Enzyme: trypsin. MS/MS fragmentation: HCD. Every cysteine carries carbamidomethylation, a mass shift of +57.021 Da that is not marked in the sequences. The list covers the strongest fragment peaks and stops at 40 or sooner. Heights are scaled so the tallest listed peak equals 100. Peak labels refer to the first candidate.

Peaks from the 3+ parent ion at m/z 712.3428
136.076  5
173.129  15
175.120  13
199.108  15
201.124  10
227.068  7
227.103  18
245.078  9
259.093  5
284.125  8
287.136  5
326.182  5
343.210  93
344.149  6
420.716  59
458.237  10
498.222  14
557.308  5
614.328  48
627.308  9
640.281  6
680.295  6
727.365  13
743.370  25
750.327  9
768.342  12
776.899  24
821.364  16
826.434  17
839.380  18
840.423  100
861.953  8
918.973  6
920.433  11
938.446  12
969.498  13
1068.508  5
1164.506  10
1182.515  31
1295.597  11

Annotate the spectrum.
y1 at 175.120 | y3 at 343.210 | y4 at 458.237 | y5 at 557.308 | y6 at 614.328 | y7 at 743.370 | y8 at 840.423 | y8^2 at 420.716 | b2 at 259.093 | b5 at 640.281 | b6 at 768.342 | b7 at 839.380 | b8 at 938.446 | b10 at 1182.515 | b11 at 1295.597 | y3-17 at 326.182 | b6-18 at 750.327 | b7-18 at 821.364 | b8-18 at 920.433 | b10-18 at 1164.506 | PE-28 internal at 199.108 | ED-18 internal at 227.068 | PE internal at 227.103 | ED internal at 245.078 | PEG internal at 284.125 | VED internal at 344.149 | PEGVD internal at 498.222

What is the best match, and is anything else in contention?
{"EQ(deam)LMHQAVEDLPEGVDPAR": 0.99}